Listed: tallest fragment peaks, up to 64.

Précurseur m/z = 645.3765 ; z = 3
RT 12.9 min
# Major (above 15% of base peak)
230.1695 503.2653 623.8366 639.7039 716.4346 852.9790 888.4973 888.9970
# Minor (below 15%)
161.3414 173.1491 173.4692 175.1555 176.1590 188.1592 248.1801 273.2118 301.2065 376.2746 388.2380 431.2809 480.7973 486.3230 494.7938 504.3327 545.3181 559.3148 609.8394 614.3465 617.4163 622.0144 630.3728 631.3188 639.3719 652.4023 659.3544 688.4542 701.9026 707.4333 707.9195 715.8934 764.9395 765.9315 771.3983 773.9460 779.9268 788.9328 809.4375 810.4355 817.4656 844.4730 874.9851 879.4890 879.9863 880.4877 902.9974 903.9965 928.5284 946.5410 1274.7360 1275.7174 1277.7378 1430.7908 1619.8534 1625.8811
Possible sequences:
* (tmt)-ASDQK(tmt)EEALQK(tmt) [very strong, 99%]
PTMs: a TMT 6/10/11-plex tag on the N-terminus, a TMT 6/10/11-plex tag on K5 and a TMT 6/10/11-plex tag on K11
Formula: C75[13C]12H147N18[15N]3O27
Precursor error: -0.6 ppm
Share of listed intensity explained: 52%
Protein match: Transcription factor BYE1 (CTHT_0064100, G0SEK8)
Residues: 211-221
Species: Chaetomium thermophilum
Measured neutral mass: 1933.108 Da
Ion assignments:
y1+	376.27
y2+	504.33
y3+	617.42
y4+	688.45
y6+	946.54
y7++	652.40
y8++	716.43
y9++	773.95
y10++	817.47
b1+	301.21
b2+	388.24
b3+	503.27
b4+	631.32
b5++	494.79
b6++	559.31
b7++	623.84
b8++	659.35
b9+	1430.79
b9++	715.89
b10++	779.93
y2-H2O+	486.32
y6-H2O+	928.53
y8-NH3++	707.92
y9-H2O++	764.94
a1+	273.21
parent-H2O+++	639.37
parent-NH3+++	639.70
tag ion	230.17

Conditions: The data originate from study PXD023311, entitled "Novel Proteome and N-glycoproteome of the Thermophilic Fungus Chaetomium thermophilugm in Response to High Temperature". Biological source: Thermochaetoides thermophila. The digesting enzyme was trypsin. The instrument was Q Exactive Plus, and the fragmentation method was HCD.